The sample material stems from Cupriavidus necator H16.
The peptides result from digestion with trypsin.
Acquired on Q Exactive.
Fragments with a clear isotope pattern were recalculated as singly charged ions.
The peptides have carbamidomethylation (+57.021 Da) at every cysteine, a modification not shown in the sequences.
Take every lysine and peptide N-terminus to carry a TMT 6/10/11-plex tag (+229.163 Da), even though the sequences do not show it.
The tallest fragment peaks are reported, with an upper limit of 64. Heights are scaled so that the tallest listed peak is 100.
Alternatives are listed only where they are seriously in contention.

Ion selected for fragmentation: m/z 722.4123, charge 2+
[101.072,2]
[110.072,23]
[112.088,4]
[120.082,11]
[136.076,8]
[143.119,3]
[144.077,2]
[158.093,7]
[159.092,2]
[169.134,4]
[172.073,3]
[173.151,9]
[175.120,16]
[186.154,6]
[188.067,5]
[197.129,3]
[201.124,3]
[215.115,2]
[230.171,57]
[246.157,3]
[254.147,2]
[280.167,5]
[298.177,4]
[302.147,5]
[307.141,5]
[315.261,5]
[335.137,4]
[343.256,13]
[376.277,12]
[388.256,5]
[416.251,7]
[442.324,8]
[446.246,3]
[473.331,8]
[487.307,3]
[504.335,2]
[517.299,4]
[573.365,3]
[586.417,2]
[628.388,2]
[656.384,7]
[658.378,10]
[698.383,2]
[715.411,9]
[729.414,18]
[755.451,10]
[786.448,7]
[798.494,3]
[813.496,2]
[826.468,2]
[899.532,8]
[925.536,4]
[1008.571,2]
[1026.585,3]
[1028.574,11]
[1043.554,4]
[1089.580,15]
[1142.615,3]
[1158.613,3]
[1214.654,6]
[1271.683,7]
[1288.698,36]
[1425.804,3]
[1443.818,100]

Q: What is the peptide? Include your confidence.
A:
1. WEIAPVTVSGR [0.99]

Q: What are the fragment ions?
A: 112.088 = Imm-R-NH3, 158.093 = y1-NH3, 159.092 = Imm-W, 175.120 = y1, 215.115 = y2-NH3, 230.171 = tag ion, 280.167 = internal PVT-H2O, 298.177 = internal PVT, 302.147 = y3-NH3, 388.256 = a1, 416.251 = b1, 517.299 = a2, 658.378 = b3, 698.383 = y7-NH3, 715.411 = y7, 729.414 = b4, 786.448 = y8, 826.468 = b5, 899.532 = y9, 925.536 = b6, 1008.571 = b7-H2O, 1026.585 = b7, 1028.574 = y10, 1443.818 = prec